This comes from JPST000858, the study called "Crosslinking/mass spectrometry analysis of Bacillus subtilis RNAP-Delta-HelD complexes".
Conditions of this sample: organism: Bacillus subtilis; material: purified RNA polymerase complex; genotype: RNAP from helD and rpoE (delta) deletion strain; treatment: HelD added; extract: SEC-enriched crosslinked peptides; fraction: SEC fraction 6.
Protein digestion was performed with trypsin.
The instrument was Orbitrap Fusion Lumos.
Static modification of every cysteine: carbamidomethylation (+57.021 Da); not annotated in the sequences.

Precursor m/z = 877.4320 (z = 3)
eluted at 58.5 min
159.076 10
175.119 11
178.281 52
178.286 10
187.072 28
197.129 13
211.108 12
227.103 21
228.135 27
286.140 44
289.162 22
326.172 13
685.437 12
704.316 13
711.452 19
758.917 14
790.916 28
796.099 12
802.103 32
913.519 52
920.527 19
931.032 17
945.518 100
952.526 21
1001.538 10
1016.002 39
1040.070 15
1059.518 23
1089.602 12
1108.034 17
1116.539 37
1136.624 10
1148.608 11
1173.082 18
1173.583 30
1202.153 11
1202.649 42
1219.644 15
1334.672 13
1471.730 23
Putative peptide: DAVINSPSEFVHDAFSNDALNVLR
Assignment confidence: high
Modifications: none | Chemical formula: C115H176N32O39 | Calculated mass: 2629.2772 Da | Mass error: -1.2 ppm | Intensity explained: 37% | Observed mass: 2629.274 Da | Stretches of unproven order: D1-A2, P7-V11, S16-D18, A19-L23
Identified fragments: 286.140 (b3) | 1016.002 (y18^2) | 1116.539 (y20^2) | 1173.583 (y21^2 M+1) | 187.072 (b2) | 1059.518 (y19^2) | 1471.730 (y13) | 1173.082 (y21^2) | 1108.034 (y20-17^2) | 1219.644 (y11) | 1334.672 (y12) | 685.437 (y6) | 175.119 (y1) | 1148.608 (y10) | 1001.538 (y9) | 159.076 (a2)